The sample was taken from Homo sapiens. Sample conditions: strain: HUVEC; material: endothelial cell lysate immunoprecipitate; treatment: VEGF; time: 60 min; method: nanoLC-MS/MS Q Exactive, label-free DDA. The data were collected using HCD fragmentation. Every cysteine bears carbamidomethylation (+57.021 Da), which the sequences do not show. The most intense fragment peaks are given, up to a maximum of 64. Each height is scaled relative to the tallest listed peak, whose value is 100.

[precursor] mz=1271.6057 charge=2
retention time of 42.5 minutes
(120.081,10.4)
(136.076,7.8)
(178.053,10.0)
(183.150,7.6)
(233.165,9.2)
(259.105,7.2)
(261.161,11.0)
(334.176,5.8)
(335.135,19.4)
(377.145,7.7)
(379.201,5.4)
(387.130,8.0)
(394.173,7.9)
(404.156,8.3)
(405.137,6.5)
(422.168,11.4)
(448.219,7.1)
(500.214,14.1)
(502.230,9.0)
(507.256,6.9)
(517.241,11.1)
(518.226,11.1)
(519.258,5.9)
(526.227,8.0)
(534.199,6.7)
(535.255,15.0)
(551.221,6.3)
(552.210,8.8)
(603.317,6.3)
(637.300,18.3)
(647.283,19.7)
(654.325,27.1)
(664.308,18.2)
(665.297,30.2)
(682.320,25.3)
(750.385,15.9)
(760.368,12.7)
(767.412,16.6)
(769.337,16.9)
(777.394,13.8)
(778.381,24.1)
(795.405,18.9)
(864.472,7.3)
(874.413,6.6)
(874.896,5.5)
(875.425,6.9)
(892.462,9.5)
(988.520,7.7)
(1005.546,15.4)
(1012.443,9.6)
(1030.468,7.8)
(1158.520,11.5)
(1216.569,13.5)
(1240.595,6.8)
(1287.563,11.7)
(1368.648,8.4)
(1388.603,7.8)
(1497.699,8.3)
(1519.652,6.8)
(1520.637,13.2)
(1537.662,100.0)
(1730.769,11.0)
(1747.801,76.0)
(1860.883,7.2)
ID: FLSNGYIPIPGQQDKDNFQETM
Certainty: strong, 90%
PTMs: none
Elemental formula: C113H168N28O37S
Calculated mass: 2541.1846 Da
Mass error: +4.8 ppm
Intensity explained: 66%
Source protein: Myosin-10 (MYH10, P35580)
Residues: 309-330
Observed mass: 2541.197 Da
Residues the ladder does not order: F1-L2, S3-G5, P10-D14, K15-M22
Annotation:
m/z 1012.443: y8
m/z 1537.662: y13
m/z 769.337: y13²⁺
m/z 1747.801: y15
m/z 874.413: y15²⁺
m/z 1860.883: y16
m/z 261.161: b2
m/z 519.258: b5
m/z 682.320: b6
m/z 795.405: b7
m/z 892.462: b8
m/z 1005.546: b9
m/z 1519.652: y13-H2O
m/z 1520.637: y13-NH3
m/z 1730.769: y15-NH3
m/z 502.230: b5-NH3
m/z 664.308: b6-H2O
m/z 665.297: b6-NH3
m/z 777.394: b7-H2O
m/z 778.381: b7-NH3
m/z 875.425: b8-NH3
m/z 988.520: b9-NH3
m/z 233.165: a2
m/z 654.325: a6
m/z 767.412: a7
m/z 259.105: int. SNG
m/z 334.176: int. GYI
m/z 335.135: int. NGY
m/z 377.145: int. DNF
m/z 422.168: int. SNGY
m/z 448.219: int. NGYI
m/z 526.227: int. PGQQD
m/z 120.081: Imm-F
m/z 136.076: Imm-Y